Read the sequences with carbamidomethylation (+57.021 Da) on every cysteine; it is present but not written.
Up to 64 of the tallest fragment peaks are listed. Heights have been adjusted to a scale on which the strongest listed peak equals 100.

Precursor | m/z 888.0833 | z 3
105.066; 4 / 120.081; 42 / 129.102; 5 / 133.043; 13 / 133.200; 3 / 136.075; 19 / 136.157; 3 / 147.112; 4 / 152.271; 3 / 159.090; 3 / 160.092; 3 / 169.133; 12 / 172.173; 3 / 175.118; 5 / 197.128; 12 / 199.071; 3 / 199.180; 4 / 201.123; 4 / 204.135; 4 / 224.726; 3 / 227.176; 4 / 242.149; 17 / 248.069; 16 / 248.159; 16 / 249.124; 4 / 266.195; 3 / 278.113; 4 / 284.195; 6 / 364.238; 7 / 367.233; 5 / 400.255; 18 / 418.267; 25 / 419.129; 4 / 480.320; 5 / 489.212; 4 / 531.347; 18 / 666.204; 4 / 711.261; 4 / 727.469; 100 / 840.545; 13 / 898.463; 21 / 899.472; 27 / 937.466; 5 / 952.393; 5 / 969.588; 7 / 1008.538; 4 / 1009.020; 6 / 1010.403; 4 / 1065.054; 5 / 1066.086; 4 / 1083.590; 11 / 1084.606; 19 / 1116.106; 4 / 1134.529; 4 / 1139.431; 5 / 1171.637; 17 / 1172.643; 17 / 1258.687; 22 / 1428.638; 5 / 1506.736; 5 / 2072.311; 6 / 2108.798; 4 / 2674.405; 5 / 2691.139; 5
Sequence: IQSCWNYGFSCSSDELPVLGLTK selected as M+1
Conf.: probable, 90%
Chemical formula: C117H177N29O38S2
Theoretical neutral mass: 2660.2251 Da
Bond coverage: 13 of 22
Protein match: Galectin-3-binding protein (LGALS3BP, Q08380)
Species: Homo sapiens
Identified fragments: F immonium (120.081) | y1-H2O (129.102) | C(cam) immonium (133.043) | Y immonium (136.075) | y1 (147.112) | W immonium (159.090) | internal PV-CO (169.133) | internal PV (197.128) | y4-NH3^2+ (201.123) | b2 (242.149) | internal SC (248.069) | y2 (248.159) | internal NY (278.113) | internal LGL (284.195) | y7^2+ (364.238) | internal PVLG (367.233) | y4-H2O (400.255) | y4 (418.267) | internal PVLGL (480.320) | b4 (489.212) | y5 (531.347) | y7 (727.469) | y8 (840.545) | b7 (952.393) | y9 (969.588) | y10 (1084.606) | y11 (1171.637) | y11 13C (1172.643) | y12 (1258.687)

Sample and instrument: Sample species: Homo sapiens. Conditions of this sample: fraction: 04. Fragmentation by HCD.